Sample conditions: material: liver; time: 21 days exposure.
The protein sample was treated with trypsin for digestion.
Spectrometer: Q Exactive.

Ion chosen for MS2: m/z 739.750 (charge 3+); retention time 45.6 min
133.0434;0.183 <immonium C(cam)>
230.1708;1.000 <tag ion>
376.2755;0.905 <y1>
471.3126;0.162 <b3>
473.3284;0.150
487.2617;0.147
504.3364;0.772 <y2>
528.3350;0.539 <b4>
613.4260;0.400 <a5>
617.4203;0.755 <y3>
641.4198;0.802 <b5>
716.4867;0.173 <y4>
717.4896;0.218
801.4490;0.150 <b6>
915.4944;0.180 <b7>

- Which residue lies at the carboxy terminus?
  Lysine, symbol K.

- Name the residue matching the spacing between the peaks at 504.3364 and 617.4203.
  The interval measures 113.0839 and matches leucine or isoleucine (L/I), residue mass 113.0841.

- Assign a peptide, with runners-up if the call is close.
  [TMT6plex]-GLAGIC[Carbamidomethyl]NGGGGASSIVIQK[TMT6plex]
Confidence: firm, 99%

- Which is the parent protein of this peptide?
  Acetyl-CoA acetyltransferase, mitochondrial (acat1, Q6AZA0), residues 401 to 419.

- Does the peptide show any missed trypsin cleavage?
  Missed cleavages: none.